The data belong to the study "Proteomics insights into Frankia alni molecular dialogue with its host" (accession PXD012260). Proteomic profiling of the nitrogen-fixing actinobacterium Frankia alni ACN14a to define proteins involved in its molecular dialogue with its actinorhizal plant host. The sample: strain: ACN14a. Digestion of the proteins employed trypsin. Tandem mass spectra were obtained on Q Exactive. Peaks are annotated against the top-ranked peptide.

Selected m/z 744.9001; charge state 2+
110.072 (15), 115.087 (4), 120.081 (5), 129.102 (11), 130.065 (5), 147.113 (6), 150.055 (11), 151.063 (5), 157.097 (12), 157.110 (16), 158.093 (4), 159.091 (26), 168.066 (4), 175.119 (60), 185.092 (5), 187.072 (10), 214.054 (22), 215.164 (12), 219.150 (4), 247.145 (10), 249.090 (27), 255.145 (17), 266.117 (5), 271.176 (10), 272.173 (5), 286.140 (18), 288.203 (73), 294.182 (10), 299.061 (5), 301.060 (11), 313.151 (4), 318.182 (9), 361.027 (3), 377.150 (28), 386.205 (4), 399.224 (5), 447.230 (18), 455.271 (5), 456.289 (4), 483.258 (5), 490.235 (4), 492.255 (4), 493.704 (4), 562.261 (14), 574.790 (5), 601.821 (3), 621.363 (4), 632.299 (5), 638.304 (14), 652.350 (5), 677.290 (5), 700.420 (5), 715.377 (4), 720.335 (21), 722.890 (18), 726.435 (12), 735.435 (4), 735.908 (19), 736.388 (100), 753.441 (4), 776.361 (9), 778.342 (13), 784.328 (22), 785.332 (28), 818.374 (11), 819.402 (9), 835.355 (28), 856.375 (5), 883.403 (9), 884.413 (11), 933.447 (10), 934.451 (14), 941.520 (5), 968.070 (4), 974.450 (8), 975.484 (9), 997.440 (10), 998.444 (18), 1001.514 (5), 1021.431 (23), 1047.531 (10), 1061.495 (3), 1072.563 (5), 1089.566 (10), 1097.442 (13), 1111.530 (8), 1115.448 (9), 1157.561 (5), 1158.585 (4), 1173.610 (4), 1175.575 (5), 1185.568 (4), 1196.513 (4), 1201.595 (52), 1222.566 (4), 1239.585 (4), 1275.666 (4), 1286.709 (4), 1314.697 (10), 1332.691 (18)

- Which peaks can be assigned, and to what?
  175.119 -> y1 +R; 288.203 -> y2 +L; 1275.666 -> y12; 1332.691 -> y13 +G; 652.350 -> b7; 1001.514 -> b10 +FTT; 1072.563 -> b11 +A; 1201.595 -> b12 +E; 1314.697 -> b13 +L; 157.110 -> y1-H2O; 158.093 -> y1-NH3; 271.176 -> y2-NH3; 1089.566 -> y10-H2O; 492.255 -> b10-H2O 2+; 735.908 -> prec-H2O 2+; 736.388 -> prec-NH3 2+; 120.081 -> imm F

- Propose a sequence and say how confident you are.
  {"RGPAQAAFTTAELR": 0.99}
Apparently also in the isolation window: TM(+15.99)QLNVGGNM(+15.99)DFK/2 at m/z 743.84, with 147.113 -> y1; 249.090 -> b2; 294.182 -> y2; 377.150 -> b3; 490.235 -> b4; 784.328 -> y7; 883.403 -> y8; 997.440 -> y9